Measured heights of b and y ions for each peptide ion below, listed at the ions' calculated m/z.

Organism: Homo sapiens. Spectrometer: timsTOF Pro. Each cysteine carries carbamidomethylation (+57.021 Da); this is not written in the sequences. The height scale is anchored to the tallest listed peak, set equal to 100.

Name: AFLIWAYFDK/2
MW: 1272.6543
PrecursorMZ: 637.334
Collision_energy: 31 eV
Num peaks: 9
219.1128 100 b2
332.1969 88 b3
409.2082 73 y3
572.2715 60 y4
643.3086 36 y5
702.3973 66 b6
829.3879 100 y6
942.4720 57 y7
1055.5560 29 y8

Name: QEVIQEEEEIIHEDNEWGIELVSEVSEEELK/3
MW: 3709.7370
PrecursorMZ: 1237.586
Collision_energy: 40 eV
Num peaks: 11
357.1768 82 b3
389.2395 32 y3
518.2820 60 y4
631.3297 45 y11++
647.3246 39 y5
734.3567 100 y6
833.4251 75 y7
938.4647 32 y16++
962.4677 46 y8
1104.4900 77 b18++
1186.0504 68 y20++

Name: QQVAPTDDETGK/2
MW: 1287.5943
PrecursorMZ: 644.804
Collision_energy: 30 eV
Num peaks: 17
204.1343 21 y2
257.1244 28 b2
305.1819 38 y3
356.1928 58 b3
427.2299 26 b4
434.2245 33 y4
524.2827 31 b5
549.2515 22 y5
664.2784 42 y6
740.3574 4 b7
765.3261 45 y7
855.3843 22 b8
862.3788 100 y8
933.4160 42 y9
984.4269 16 b9
1032.4844 36 y10
1160.5430 18 y11

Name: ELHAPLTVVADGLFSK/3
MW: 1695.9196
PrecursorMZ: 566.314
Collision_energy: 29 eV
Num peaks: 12
380.1928 41 b3
381.2133 59 y3
418.7292 60 y8++
451.2299 44 b4
551.3188 28 y5
661.3668 37 b6
666.3457 75 y6
737.3828 100 y7
762.4145 46 b7
836.4512 76 y8
861.4829 65 b8
935.5197 30 y9